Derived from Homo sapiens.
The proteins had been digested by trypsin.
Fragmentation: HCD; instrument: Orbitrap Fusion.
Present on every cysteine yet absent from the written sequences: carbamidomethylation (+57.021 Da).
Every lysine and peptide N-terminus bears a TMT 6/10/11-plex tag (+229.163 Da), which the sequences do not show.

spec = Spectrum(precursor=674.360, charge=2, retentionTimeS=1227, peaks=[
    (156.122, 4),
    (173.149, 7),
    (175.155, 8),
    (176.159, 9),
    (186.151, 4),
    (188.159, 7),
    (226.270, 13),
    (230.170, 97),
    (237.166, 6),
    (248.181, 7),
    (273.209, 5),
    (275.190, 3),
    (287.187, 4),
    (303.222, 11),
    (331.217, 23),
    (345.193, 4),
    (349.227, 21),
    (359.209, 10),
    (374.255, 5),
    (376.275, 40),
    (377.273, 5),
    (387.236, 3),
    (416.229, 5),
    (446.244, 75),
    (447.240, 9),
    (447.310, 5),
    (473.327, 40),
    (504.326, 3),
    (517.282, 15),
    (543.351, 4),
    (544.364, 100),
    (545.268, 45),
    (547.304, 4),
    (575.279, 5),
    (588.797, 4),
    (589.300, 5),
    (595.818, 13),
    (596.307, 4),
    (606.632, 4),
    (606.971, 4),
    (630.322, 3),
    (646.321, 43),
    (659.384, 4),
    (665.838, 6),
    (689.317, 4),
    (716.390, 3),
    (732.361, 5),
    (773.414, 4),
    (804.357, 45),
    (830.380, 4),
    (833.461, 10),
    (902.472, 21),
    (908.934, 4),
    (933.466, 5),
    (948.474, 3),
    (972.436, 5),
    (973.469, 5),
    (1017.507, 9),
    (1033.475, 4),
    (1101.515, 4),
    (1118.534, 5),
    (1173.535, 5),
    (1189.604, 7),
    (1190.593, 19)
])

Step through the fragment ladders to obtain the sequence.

The precursor ion (m/z 674.360, charge 2+) has a neutral mass of 1346.705 Da.

y fragments, read from the C-terminus, starting with one water and one proton (19.018):
y1 376.275: +357.257 = K(+229.16)
y2 447.310: +71.035 = A
y3 544.364: +97.054 = P
y4 659.384: +115.020 = D
y6 902.472: +243.088 = maybe D + Q, or E + N, or G + W; order not shown
y7 1017.507: +115.035 = a gap consistent with D
From the last y ion to the whole peptide (MH+): 330.21 = T with the terminal +229.16

b ladder as read from the N-terminus, with a proton (1.007) as the base:
b1 331.217: +330.210 = T with the terminal +229.16
b2 446.244: +115.027 = a gap consistent with D
b3 575.279: +129.035 = E
b4 689.317: +114.038 = N
b5 804.357: +115.040 = D
b7 972.436: +168.079 = maybe A + P; order not shown
Interval from the last b ion to the full peptide (MH+ less H2O): 357.27 = K(+229.16)

Sequence with mass gaps: T[115.027 Da]ENDPAK.

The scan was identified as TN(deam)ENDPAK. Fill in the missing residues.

Gap 115.027 -> N(deam) (115.027)
Calculated mass 1346.708 Da; observed 1346.705 Da.

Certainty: 99%
Fragment matches: 544.364 = y3+, 230.170 = tag ion, 446.244 = b2+, 804.357 = b5+, 376.275 = y1+, 331.217 = b1+, 902.472 = y6+, 303.222 = a1+, 1017.507 = y7+, 665.838 = p-NH3++, 972.436 = b7+, 447.310 = y2+, 575.279 = b3+, 689.317 = b4+, 659.384 = y4+